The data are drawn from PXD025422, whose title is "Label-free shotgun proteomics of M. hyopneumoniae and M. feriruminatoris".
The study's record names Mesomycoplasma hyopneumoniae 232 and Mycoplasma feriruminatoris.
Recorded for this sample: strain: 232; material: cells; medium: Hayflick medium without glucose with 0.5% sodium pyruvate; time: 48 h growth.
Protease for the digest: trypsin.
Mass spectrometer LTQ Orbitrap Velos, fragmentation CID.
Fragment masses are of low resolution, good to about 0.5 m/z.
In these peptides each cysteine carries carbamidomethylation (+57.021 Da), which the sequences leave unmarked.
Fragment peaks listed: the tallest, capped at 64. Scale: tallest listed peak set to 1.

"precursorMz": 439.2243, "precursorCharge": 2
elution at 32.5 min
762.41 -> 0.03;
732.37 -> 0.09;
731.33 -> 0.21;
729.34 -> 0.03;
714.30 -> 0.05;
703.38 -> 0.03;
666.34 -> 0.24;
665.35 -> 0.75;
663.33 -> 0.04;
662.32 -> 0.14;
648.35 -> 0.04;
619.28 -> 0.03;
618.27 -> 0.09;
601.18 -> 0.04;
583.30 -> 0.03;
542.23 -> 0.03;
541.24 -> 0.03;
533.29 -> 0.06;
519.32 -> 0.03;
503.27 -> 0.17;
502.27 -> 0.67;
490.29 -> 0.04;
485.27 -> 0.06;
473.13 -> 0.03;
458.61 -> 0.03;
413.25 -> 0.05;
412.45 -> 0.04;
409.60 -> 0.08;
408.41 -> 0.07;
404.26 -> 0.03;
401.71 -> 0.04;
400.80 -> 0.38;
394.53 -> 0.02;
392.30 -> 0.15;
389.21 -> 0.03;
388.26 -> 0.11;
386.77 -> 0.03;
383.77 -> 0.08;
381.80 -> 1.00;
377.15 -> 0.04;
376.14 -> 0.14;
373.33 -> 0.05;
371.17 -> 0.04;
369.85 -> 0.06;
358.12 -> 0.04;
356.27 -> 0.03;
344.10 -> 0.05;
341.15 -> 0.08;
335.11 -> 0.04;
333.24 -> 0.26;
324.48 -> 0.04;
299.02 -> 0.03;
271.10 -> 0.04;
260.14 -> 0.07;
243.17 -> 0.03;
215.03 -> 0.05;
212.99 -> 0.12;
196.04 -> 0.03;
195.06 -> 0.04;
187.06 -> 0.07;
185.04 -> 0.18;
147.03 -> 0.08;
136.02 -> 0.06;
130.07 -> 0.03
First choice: DPYNQIK
Confidence in the match: secure, 99%
Modified residues: none
Chemical formula: C39H60N10O13
Monoisotopic mass: 876.4341 Da
Matched intensity: 71%
Bonds covered: 6 of 6
Protein match: Protein p97 cilium adhesin (P97, Q601L9)
Order taken from the database: none
Peak assignments:
130.07 y1-NH3
136.02 immonium Y
147.03 y1
185.04 a2
195.06 b2-H2O
212.99 b2
243.17 y2-NH3
260.14 y2
333.24 y5²⁺
358.12 b3-H2O
371.17 y3-NH3
376.14 b3
377.15 b3 isotope
381.80 y6²⁺
388.26 y3
389.21 y3 isotope
473.13 b4-NH3
485.27 y4-NH3
490.29 b4
502.27 y4
503.27 y4 isotope
601.18 b5-NH3
618.27 b5
619.28 b5 isotope
648.35 y5-NH3
665.35 y5
666.34 y5 isotope
703.38 a6
714.30 b6-NH3
731.33 b6
732.37 b6 isotope
762.41 y6